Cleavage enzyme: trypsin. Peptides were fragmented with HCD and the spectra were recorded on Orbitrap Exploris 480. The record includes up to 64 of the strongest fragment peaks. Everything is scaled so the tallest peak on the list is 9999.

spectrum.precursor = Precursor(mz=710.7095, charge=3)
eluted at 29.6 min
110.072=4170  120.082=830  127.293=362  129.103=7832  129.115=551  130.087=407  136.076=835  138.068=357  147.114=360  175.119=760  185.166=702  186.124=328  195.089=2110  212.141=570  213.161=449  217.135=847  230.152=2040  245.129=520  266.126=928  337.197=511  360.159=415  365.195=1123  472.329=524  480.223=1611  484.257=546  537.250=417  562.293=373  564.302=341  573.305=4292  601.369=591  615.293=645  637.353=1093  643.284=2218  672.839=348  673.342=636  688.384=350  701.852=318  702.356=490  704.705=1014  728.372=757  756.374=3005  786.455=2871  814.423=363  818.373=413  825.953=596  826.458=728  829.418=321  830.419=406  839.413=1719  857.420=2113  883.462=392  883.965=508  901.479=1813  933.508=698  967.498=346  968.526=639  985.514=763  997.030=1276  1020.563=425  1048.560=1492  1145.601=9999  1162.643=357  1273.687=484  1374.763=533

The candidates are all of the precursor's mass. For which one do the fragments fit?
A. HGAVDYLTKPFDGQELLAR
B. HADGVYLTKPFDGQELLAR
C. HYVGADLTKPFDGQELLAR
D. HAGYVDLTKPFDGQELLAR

A, i.e. HGAVDYLTKPFDGQELLAR. Ion matches (b and y): 24 for A, 19 for B, 17 for C and 18 for D.

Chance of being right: 99%
Peak annotations: 110.072: imm. H | 120.082: imm. F | 129.115: imm. R | 136.076: imm. Y | 175.119: y1 | 195.089: b2 | 212.141: internal-TK-H2O | 217.135: internal-PF-CO | 230.152: internal-TK | 245.129: internal-PF | 266.126: b3 | 337.197: a4 | 360.159: internal-PFD | 365.195: b4 | 472.329: y4 | 480.223: b5 | 484.257: b9-H2O^2 | 564.302: y10-H2O^2 | 573.305: y10^2 | 601.369: y5 | 615.293: a6 | 637.353: y11^2 | 643.284: b6 | 672.839: b12^2 | 704.705: parent-H2O^3 | 728.372: a7 | 756.374: b7 | 786.455: y7 | 825.953: y14^2 | 826.458: y14^2+i | 839.413: b8-H2O | 857.420: b8 | 883.462: y15^2 | 883.965: y15^2+i | 901.479: y8 | 967.498: b9-H2O | 968.526: y17^2 | 985.514: b9 | 997.030: y18^2 | 1048.560: y9 | 1145.601: y10 | 1273.687: y11 | 1374.763: y12